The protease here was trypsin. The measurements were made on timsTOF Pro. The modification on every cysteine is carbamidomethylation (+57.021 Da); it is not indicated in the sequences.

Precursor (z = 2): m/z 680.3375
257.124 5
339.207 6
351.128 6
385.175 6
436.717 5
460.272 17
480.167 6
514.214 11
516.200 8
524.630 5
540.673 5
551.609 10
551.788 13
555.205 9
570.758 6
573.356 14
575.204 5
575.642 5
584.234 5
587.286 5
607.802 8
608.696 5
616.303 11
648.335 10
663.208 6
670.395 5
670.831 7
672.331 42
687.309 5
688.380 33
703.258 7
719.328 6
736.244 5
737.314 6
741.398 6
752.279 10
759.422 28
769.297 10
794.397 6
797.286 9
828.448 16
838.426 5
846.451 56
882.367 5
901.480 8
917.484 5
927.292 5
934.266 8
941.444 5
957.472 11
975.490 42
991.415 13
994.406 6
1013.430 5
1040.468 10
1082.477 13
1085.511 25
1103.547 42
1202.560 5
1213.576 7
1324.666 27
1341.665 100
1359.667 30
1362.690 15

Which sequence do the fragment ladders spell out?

Precursor: m/z 680.3375; charge: 2+; neutral mass: 1358.660 Da.

y series, read from the C-terminus, starting from water plus a proton (19.018):
y(n) 460.272: +441.254 = a gap (residues unknown)
y(n) 573.356: +113.084 = L/I
y(n) 688.380: +115.024 = D
y(n) 759.422: +71.042 = A
y(n) 846.451: +87.029 = S
y(n) 975.490: +129.039 = E
y(n) 1103.547: +128.057 = Q
Mass difference, last y ion to MH+: 256.12 = possibly Q + Q

Here is the b series, read from the N-terminus and starting from a proton (1.007):
b2 257.124: +256.117 = possibly Q + Q
b3 385.175: +128.051 = Q
b4 514.214: +129.039 = E

What the steps support is [256.117 Da]QESADL[441.254 Da]; they leave the rest open. L is written for L/I.

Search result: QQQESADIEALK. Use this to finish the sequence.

256.117 = QQ (calculated 256.117)
441.254 = EALK (calculated 441.259)
Peptide mass: 1358.668 Da (calculated).

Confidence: high
Interpreted peaks:
460.27	y4
573.36	y5
688.38	y6
759.42	y7
846.45	y8
975.49	y9
1103.55	y10
616.30	y11^2
257.12	b2
385.18	b3
514.21	b4
741.40	y7-H2O
828.45	y8-H2O
957.47	y9-H2O
607.80	y11-NH3^2
584.23	b5-NH3
769.30	b7-H2O
1082.48	b10-H2O
1359.67	p